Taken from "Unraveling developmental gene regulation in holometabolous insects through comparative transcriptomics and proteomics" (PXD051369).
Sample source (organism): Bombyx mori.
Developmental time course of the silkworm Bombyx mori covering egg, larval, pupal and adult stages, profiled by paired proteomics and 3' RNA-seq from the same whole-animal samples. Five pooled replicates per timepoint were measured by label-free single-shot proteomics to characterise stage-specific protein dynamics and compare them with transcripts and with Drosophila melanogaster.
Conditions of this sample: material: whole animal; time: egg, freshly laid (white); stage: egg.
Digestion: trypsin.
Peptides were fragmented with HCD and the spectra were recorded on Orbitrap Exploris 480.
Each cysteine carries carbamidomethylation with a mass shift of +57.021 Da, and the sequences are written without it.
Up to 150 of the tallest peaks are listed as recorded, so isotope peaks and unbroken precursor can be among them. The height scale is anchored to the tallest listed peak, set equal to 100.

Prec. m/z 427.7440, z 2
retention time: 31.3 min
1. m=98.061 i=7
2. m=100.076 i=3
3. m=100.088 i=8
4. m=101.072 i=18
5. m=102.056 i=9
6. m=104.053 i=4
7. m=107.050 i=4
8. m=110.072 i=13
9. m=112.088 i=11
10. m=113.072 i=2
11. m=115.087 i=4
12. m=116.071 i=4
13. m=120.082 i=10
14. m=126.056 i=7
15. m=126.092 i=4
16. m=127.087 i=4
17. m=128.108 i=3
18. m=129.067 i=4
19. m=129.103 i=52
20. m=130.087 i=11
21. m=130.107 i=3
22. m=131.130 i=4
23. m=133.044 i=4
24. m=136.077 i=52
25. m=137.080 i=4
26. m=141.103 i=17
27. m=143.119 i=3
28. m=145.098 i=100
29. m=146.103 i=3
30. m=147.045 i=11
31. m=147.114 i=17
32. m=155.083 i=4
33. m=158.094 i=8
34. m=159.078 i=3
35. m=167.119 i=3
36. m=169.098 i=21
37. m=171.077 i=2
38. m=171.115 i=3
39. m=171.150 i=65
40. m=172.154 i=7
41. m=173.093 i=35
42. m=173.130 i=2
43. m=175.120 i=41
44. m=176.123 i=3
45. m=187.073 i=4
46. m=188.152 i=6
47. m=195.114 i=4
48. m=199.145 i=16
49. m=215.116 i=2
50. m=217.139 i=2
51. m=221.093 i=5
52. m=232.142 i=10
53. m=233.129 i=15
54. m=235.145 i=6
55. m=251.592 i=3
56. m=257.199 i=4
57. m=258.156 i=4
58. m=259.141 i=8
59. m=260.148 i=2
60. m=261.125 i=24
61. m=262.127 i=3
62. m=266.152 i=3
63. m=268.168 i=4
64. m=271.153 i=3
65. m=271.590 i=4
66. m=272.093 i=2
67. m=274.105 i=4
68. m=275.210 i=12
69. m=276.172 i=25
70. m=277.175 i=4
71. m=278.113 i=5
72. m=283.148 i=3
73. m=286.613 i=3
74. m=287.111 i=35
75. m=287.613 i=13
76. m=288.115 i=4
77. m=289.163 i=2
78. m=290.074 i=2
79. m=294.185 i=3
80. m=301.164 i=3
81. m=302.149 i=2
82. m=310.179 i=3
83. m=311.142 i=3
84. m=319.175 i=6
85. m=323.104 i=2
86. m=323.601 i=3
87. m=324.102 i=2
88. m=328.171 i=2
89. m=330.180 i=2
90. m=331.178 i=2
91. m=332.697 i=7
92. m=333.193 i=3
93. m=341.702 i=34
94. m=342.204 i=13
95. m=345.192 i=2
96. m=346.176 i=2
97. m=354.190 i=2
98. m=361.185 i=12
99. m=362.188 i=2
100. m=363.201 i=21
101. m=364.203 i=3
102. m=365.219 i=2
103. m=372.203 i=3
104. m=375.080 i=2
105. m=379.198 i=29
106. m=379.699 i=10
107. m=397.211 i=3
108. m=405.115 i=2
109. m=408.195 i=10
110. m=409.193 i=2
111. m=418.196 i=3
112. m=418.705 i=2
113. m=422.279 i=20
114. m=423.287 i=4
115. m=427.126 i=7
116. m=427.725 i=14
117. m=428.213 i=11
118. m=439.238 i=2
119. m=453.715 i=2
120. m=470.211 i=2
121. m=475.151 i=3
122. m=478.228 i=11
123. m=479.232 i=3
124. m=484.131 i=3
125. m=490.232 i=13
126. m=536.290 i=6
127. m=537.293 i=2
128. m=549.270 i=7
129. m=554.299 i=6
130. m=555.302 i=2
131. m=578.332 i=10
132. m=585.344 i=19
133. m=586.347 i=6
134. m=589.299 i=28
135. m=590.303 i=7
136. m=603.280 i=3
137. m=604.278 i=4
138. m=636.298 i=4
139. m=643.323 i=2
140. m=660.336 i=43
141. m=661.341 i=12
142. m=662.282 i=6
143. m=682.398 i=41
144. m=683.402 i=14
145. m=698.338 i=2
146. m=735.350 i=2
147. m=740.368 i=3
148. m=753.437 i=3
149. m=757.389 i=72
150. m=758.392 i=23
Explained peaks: 120.082 (imm F); 129.103 (y(1)-H2O); 130.087 (y(1)-NH3); 130.107 (y(1)-H2O iso1); 136.077 (imm Y); 137.080 (imm Y iso1); 145.098 (a(2)); 146.103 (a(2) iso1); 147.114 (y(1)); 155.083 (b(2)-H2O); 173.093 (b(2)); 257.199 (y(2)-H2O); 275.210 (y(2)); 333.193 (y(5)-NH3++); 341.702 (y(5)++); 342.204 (y(5)++ iso1); 346.176 (b(6)-NH3++); 408.195 (internal PYF); 422.279 (y(3)); 423.287 (y(3) iso1); 439.238 (internal YFK); 479.232 (internal APYF); 536.290 (internal PYFK); 537.293 (internal PYFK iso1); 585.344 (y(4)); 586.347 (y(4) iso1); 682.398 (y(5)); 683.402 (y(5) iso1); 753.437 (y(6))
Top candidate: TAPYFKK [very strong]
Explained intensity: 33%
Cleavages seen: 6 of 6
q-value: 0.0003
Order taken from the database: none